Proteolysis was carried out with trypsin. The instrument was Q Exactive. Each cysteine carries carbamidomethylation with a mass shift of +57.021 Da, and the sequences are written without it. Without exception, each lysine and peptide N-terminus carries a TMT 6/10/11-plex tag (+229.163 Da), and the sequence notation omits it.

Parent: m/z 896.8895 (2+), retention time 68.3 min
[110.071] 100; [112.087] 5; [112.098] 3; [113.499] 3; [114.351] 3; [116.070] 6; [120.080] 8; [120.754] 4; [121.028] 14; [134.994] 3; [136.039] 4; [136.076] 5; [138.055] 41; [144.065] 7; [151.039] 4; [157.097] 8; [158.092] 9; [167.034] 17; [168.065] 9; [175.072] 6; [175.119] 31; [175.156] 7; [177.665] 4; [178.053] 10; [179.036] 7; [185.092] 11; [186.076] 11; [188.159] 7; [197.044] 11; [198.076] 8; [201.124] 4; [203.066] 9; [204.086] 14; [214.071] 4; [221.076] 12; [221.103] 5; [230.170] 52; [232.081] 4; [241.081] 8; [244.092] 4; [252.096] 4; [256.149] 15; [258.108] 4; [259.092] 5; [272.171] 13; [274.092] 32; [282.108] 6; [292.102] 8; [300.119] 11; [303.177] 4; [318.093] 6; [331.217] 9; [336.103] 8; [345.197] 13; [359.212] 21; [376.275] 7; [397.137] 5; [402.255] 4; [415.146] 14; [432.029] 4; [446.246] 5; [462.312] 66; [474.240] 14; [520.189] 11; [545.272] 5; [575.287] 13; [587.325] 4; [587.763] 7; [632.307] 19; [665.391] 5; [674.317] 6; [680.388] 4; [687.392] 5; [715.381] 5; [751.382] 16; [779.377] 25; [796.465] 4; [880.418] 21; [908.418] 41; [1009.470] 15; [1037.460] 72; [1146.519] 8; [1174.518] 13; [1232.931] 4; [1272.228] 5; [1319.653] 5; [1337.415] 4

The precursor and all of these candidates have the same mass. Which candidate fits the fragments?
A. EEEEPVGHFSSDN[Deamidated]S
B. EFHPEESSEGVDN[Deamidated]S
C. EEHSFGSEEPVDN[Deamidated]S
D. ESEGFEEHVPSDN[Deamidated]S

Answer: D

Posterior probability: 0.98
Assigned peaks: imm H (110.07), imm F (120.08), y2-H2O (203.07), y2 (221.08), whole tag (230.17), PSD-H2O internal (282.11), PSD internal (300.12), y3-H2O (318.09), a1 (331.22), y3 (336.10), b1 (359.21), PSDN[Deamidated] internal (415.15), b2 (446.25), y5 (520.19), b3 (575.29), b8++ (587.76), b4 (632.31), a5 (751.38), b5 (779.38), a6 (880.42), b6 (908.42), a7 (1009.47), b7 (1037.46), a8 (1146.52), b8 (1174.52)